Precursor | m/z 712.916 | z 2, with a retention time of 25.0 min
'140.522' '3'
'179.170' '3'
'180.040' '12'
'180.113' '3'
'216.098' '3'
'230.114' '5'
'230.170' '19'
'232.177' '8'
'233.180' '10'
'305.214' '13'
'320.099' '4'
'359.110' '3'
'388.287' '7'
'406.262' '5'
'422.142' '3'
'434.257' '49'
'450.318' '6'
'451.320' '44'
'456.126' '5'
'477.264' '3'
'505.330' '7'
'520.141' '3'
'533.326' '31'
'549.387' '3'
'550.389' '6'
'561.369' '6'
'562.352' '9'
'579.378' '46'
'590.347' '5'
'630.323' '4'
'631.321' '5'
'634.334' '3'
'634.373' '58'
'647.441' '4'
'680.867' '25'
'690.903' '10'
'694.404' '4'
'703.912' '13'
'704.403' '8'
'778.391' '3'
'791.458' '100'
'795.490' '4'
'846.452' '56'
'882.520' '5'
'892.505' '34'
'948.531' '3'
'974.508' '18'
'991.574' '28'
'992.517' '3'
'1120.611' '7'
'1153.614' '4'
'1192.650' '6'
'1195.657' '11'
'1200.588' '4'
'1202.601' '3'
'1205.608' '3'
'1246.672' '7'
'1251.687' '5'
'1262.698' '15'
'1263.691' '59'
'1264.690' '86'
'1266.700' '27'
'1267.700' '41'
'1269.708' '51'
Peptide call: (tmtpro)-EVTPDQK(tmtpro)
How sure: 99%
Could also be: none in contention
Modifications: a TMTpro tag on the N-terminus and a TMTpro tag on K7; Formula: C50[13C]14H107N11[15N]4O20; Matched intensity: 51%; Cleavages seen: 6 of 6; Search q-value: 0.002; Organism: Mus musculus; Order taken from the database: none
Interpreted peaks:
'140.522' '3' = ?
'179.170' '3' = ?
'180.040' '12' = ?
'180.113' '3' = ?
'216.098' '3' = ?
'230.114' '5' = ?
'230.170' '19' = ?
'232.177' '8' = ?
'233.180' '10' = ?
'305.214' '13' = intact tag
'320.099' '4' = ?
'359.110' '3' = ?
'388.287' '7' = ?
'406.262' '5' = a1
'422.142' '3' = ?
'434.257' '49' = b1
'450.318' '6' = ?
'451.320' '44' = y1
'456.126' '5' = ?
'477.264' '3' = ?
'505.330' '7' = a2
'520.141' '3' = ?
'533.326' '31' = b2
'549.387' '3' = ?
'550.389' '6' = ?
'561.369' '6' = y2-H2O
'562.352' '9' = y2-NH3
'579.378' '46' = y2
'590.347' '5' = ?
'630.323' '4' = ?
'631.321' '5' = ?
'634.334' '3' = ?
'634.373' '58' = b3
'647.441' '4' = ?
'680.867' '25' = ?
'690.903' '10' = ?
'694.404' '4' = y3
'703.912' '13' = parent-H2O²⁺
'704.403' '8' = parent-NH3²⁺
'778.391' '3' = ?
'791.458' '100' = y4
'795.490' '4' = ?
'846.452' '56' = b5
'882.520' '5' = ?
'892.505' '34' = y5
'948.531' '3' = ?
'974.508' '18' = b6
'991.574' '28' = y6
'992.517' '3' = ?
'1120.611' '7' = ?
'1153.614' '4' = ?
'1192.650' '6' = ?
'1195.657' '11' = ?
'1200.588' '4' = ?
'1202.601' '3' = ?
'1205.608' '3' = ?
'1246.672' '7' = ?
'1251.687' '5' = ?
'1262.698' '15' = ?
'1263.691' '59' = ?
'1264.690' '86' = ?
'1266.700' '27' = ?
'1267.700' '41' = ?
'1269.708' '51' = ?

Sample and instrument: Species of origin: Mus musculus. Recorded for this sample: extract: streptavidin-enriched biotinylated proteins; fraction: fraction 3. Protein cleavage by trypsin. Fragmentation: HCD.